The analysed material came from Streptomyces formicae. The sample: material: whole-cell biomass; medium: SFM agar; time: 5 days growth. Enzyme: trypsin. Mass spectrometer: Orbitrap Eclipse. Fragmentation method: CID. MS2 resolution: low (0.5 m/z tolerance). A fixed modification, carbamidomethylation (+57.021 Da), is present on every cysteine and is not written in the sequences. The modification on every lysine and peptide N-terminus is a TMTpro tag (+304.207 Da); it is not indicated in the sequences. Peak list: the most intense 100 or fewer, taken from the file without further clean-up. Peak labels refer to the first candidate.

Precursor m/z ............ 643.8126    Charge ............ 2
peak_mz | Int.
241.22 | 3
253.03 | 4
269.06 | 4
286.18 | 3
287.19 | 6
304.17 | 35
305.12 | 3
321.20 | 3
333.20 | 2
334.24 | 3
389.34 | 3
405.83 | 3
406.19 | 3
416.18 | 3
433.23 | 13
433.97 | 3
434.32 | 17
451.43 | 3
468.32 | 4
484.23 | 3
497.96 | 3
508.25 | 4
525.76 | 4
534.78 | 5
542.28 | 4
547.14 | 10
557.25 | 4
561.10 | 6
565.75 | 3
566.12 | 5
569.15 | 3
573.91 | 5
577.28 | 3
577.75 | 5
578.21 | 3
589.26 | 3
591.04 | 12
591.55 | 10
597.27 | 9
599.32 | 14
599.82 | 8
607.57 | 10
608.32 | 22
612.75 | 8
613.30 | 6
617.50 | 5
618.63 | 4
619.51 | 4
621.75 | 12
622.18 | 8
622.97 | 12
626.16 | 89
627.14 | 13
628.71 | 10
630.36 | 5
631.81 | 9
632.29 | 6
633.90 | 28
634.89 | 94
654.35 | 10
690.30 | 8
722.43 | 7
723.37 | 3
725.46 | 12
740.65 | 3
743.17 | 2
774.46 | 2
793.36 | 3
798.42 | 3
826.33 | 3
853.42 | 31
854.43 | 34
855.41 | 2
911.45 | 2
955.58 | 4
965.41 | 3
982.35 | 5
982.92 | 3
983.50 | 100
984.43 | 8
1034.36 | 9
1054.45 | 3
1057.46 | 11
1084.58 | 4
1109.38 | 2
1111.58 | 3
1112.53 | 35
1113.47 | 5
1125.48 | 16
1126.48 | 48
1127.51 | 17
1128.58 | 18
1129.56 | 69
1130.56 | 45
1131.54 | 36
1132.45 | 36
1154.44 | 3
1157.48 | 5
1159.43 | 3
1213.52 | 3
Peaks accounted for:
mz,ion
286.18,y2-H2O
287.19,y2-NH3
304.17,y2
406.19,a1
416.18,y3-NH3
433.23,y3
434.32,b1
634.89,p-H2O++
654.35,b3
725.46,b4
853.42,y7
854.43,b5
855.41,b5 isotope
965.41,b6-H2O
983.50,b6
984.43,b6 isotope
1084.58,a7
1112.53,b7
1113.47,b7 isotope
Call: EGYAEEER (strong) or EYGAEEER (very weak)
PTMs: only the fixed ones | Elemental formula: C48[13C]7H84N12[15N]2O21 | Theoretical neutral mass: 1285.6111 Da | Matched intensity: 35% | Cleavages seen: 6 of 7 | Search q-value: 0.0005 | Taxon: Streptomyces formicae | Measured neutral mass: 1285.611 Da | Residues the ladder does not order: G2-Y3